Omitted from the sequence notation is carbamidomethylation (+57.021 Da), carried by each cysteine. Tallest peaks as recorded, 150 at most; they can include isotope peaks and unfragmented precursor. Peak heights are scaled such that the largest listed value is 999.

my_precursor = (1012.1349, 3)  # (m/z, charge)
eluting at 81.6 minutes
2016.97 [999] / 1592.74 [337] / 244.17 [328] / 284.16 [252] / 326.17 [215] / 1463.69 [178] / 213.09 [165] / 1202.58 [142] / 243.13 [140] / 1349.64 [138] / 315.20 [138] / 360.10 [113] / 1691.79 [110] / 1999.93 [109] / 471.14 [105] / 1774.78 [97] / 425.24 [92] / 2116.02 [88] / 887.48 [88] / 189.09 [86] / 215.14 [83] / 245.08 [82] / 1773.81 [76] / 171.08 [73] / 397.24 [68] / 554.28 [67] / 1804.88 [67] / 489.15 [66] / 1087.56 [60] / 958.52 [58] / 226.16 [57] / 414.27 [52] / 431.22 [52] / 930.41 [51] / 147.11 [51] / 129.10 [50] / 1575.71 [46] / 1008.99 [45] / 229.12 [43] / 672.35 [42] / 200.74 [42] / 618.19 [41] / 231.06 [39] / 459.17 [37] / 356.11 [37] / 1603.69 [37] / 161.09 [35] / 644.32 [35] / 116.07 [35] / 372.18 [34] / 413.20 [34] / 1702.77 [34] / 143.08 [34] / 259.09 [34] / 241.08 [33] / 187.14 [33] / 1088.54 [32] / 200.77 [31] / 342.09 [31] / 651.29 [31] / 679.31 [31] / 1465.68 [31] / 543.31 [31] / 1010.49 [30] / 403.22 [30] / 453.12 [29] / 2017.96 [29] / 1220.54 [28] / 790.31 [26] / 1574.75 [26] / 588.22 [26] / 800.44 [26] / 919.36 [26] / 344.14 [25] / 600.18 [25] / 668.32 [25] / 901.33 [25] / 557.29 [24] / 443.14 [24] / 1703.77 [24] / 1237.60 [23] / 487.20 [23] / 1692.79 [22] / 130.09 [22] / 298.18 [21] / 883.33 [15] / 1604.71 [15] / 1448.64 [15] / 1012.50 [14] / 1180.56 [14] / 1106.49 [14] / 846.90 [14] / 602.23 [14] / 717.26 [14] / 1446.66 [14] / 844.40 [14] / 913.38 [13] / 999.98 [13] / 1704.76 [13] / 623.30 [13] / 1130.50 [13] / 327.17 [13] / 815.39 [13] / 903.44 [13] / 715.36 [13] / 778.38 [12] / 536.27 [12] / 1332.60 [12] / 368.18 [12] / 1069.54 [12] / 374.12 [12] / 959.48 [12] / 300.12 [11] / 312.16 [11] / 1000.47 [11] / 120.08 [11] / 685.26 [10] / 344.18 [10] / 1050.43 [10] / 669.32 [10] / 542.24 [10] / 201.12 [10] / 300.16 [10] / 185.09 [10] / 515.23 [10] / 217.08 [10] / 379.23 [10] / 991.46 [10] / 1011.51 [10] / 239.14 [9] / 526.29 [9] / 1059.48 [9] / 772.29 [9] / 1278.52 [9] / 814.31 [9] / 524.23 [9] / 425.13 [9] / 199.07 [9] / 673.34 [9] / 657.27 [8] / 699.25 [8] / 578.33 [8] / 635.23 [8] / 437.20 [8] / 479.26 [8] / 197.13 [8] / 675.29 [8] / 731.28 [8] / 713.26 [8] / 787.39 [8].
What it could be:
#1 STLEEDDEVPDLVENFDEASKEEVAPK	very high
Calculated mass: 3033.3826 Da
Precursor mass error: +0.1 ppm
Cleavages seen: 22 of 26
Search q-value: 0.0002
Protein match: Transcription factor BTF3 (LOC726620, A0A7M7L6B0)
Position in protein: 128-154
Observed mass: 3033.383 Da
Ion assignments: {"147.11": "y1", "244.17": "y2", "315.20": "y3", "414.27": "y4", "543.31": "y5", "672.35": "y6", "800.44": "y7", "887.48": "y8", "958.52": "y9", "1087.56": "y10", "1202.58": "y11", "1349.64": "y12", "1463.69": "y13", "1592.74": "y14", "1691.79": "y15", "1804.88": "y16", "2016.97": "y18", "1008.99": "y18^2", "2116.02": "y19", "1180.56": "y21^2", "189.09": "b2", "431.22": "b4", "675.29": "b6", "790.31": "b7", "919.36": "b8", "129.10": "y1-18", "130.09": "y1-17", "226.16": "y2-18", "298.18": "y3-17", "397.24": "y4-17", "526.29": "y5-17", "1069.54": "y10-18", "1446.66": "y13-17", "1574.75": "y14-18", "1575.71": "y14-17", "1999.93": "y18-17", "999.98": "y18-18^2", "1000.47": "y18-17^2", "1465.68": "y26-17^2", "171.08": "b2-18", "284.16": "b3-18", "413.20": "b4-18", "542.24": "b5-18", "657.27": "b6-18", "772.29": "b7-18", "901.33": "b8-18", "161.09": "a2", "403.22": "a4", "185.09": "PD-28 internal", "187.14": "TL-28 internal", "197.13": "VP internal", "201.12": "EV-28 internal", "213.09": "PD internal", "215.14": "TL internal", "217.08": "ED-28 internal", "229.12": "EV internal", "231.06": "DD internal", "241.08": "EE-18 internal", "243.13": "LE internal", "245.08": "ED internal", "259.09": "EE internal", "300.16": "EVA internal", "312.16": "VPD internal", "326.17": "EVP internal", "342.09": "EDD-18 internal", "344.14": "DEV internal", "344.18": "TLE internal", "356.11": "EED-18 internal", "360.10": "EDD internal", "372.18": "LEE internal", "374.12": "EED internal", "425.24": "VPDL internal", "459.17": "DDEV internal", "487.20": "LEED internal", "489.15": "EEDD internal", "554.28": "PDLVE internal", "668.32": "PDLVEN internal", "120.08": "Imm-F", "327.17": "EVP internal isotope", "1692.79": "y15 isotope", "2017.96": "y18 isotope"}

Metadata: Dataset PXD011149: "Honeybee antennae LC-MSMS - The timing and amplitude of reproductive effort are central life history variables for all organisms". The origin of the sample is Apis mellifera. Enzyme used for proteolysis: trypsin. Acquisition instrument: Q Exactive.